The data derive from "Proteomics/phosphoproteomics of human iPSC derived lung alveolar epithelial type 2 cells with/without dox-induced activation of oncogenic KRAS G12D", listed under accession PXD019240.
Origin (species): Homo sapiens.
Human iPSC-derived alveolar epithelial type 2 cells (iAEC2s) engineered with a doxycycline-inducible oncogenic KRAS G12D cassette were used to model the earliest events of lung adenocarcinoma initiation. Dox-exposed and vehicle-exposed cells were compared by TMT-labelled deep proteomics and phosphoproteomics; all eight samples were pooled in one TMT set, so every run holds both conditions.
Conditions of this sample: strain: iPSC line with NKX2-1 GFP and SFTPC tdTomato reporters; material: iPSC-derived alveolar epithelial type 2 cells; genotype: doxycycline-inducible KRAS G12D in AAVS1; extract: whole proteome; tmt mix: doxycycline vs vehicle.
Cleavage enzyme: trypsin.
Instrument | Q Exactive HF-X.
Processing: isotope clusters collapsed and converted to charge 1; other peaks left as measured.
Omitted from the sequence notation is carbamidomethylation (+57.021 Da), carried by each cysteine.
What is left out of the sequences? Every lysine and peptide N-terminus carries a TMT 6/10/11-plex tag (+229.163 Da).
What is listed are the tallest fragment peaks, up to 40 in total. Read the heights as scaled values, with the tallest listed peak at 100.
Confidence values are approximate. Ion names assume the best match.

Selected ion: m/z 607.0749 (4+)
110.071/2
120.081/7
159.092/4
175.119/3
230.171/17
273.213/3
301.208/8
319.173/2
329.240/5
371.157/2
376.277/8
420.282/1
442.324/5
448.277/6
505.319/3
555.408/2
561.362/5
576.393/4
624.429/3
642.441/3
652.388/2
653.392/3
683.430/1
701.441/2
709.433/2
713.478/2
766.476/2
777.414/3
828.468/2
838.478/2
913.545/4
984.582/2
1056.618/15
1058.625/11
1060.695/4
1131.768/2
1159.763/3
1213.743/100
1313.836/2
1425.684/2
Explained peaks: imm(F) 120.081, imm(W) 159.092, y1 175.119, whole tag 230.171, y3 319.173, b1 329.240, b5-H2O 683.430, b5 701.441, y11 1425.684
Peptide: VVTATLWGEDADKFDGSR
Confidence: 90%
Modified residues: only the fixed ones
Monoisotopic mass: 2424.2691 Da
Precursor error: +0.6 ppm
Intensity explained: 17%
Bonds covered: 5 of 17
Protein match: Replication protein A 70 kDa DNA-binding subunit (RPA1, P27694)
Location: 355-372
Species: Homo sapiens